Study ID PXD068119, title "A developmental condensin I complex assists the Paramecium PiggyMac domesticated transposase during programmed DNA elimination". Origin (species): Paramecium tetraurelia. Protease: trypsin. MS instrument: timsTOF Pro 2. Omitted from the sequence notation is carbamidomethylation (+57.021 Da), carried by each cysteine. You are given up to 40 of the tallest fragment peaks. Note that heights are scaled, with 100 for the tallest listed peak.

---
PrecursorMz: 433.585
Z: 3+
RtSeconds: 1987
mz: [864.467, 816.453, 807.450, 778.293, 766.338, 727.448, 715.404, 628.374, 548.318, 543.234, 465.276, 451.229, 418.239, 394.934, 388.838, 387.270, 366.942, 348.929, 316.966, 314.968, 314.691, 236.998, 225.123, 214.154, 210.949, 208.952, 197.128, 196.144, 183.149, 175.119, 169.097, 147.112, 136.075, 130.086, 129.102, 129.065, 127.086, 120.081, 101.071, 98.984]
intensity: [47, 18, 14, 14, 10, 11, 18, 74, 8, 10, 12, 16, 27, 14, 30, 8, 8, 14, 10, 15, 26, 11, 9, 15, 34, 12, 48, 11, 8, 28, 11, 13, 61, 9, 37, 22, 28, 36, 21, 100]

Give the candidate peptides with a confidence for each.
#1 QIQLTSPIKDR, 0.99

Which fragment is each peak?
175.12 -> y1 | 418.24 -> y3 | 628.37 -> y5 | 314.69 -> y5^2+ | 715.40 -> y6 | 816.45 -> y7 | 465.28 -> y8^2+ | 225.12 -> b2-17 | 101.07 -> a1 | 214.15 -> a2

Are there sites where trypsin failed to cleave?
Yes: after K9 (1 in all).